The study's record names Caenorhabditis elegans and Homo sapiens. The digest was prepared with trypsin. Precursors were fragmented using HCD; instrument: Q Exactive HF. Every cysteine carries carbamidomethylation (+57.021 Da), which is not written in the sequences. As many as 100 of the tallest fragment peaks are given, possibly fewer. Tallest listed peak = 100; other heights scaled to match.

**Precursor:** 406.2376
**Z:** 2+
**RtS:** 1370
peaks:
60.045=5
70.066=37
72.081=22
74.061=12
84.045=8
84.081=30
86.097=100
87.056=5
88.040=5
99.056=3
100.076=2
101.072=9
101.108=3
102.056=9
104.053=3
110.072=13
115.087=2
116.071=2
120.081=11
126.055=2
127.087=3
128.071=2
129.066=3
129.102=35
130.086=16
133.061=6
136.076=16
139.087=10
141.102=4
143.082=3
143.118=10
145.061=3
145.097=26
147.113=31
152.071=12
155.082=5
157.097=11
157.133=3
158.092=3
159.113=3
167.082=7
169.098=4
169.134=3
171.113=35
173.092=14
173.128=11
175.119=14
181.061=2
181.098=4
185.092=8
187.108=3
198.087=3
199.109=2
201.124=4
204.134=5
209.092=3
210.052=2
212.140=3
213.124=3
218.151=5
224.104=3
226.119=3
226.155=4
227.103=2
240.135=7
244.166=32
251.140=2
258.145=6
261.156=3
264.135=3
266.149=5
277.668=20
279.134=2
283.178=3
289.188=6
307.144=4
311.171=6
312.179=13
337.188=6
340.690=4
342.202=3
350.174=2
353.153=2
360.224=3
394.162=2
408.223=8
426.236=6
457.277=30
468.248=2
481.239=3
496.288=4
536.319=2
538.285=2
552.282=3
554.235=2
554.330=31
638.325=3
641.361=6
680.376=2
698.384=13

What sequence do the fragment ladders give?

From precursor m/z 406.2376 and charge 2+, the neutral mass comes to 810.461 Da.

y ladder, read from the C-terminal end, beginning with water plus a proton (19.018):
y1 147.113: +128.095 = K
y2 218.151: +71.038 = A
y3 289.188: +71.037 = A
y4 360.224: +71.036 = A
y5 457.277: +97.053 = P
y6 554.330: +97.053 = P
y7 641.361: +87.031 = S
y8 698.384: +57.023 = G
From the final y ion to the whole peptide (MH+): 113.08 = L/I

b ladder from the N-terminus, baseline proton = 1.007:
b2 171.113: +170.106 = a gap consistent with A + V, or G + L/I
b3 258.145: +87.032 = S

The assignment is LGSPPAAAK, and calculation gives its mass as 810.460 Da. Caveat: nothing in these steps tells L from I.

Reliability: high, 99%
Matched peaks: 60.045 [immonium S], 70.066 [immonium P], 84.081 [immonium K-NH3], 86.097 [immonium L/I], 101.108 [immonium K], 115.087 [int. AA-CO], 129.102 [y(1)-H2O+], 130.086 [y(1)-NH3+], 141.102 [int. PA-CO], 143.082 [int. AA], 143.118 [a(2)+], 145.061 [int. GS], 147.113 [y(1)+], 157.097 [int. SP-CO], 167.082 [int. SP-H2O], 169.098 [int. PA], 171.113 [b(2)+], 185.092 [int. SP], 201.124 [y(2)-NH3+], 218.151 [y(2)+], 240.135 [b(3)-H2O+], 258.145 [b(3)+], 266.149 [int. PPA], 277.668 [y(6)++], 289.188 [y(3)+], 311.171 [int. PAAA], 312.179 [y(7)-H2O++], 337.188 [b(4)-H2O+], 340.690 [y(8)-H2O++], 360.224 [y(4)+], 408.223 [int. PPAAA], 457.277 [y(5)+], 554.330 [y(6)+], 641.361 [y(7)+], 680.376 [y(8)-H2O+], 698.384 [y(8)+]